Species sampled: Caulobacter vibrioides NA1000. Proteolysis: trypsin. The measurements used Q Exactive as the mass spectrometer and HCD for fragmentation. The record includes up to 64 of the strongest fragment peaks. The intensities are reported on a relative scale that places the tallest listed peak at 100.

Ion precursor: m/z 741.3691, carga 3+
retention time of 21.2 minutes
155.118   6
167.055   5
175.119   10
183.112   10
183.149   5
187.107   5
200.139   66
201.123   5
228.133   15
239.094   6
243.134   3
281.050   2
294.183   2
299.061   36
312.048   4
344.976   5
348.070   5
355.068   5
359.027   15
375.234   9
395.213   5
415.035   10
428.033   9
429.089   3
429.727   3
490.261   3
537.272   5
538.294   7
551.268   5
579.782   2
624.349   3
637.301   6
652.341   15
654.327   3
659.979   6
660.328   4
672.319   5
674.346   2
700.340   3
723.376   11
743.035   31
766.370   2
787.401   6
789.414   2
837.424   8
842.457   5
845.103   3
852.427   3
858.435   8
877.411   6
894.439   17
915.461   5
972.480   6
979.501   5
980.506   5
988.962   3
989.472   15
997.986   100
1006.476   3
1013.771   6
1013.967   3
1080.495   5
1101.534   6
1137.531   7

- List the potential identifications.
  NIPGIRAEYAGGEGNANYSIR (0.99)

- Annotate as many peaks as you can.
  175.119 -> y1, 183.112 -> internal-SI-H2O, 200.139 -> a2, 201.123 -> internal-SI, 228.133 -> b2, 375.234 -> y3, 538.294 -> y4, 652.341 -> y5, 723.376 -> y6, 837.424 -> y7, 877.411 -> y8-NH3, 894.439 -> y8, 989.472 -> y19-NH3^2, 997.986 -> y19^2, 1080.495 -> y10, 1137.531 -> y11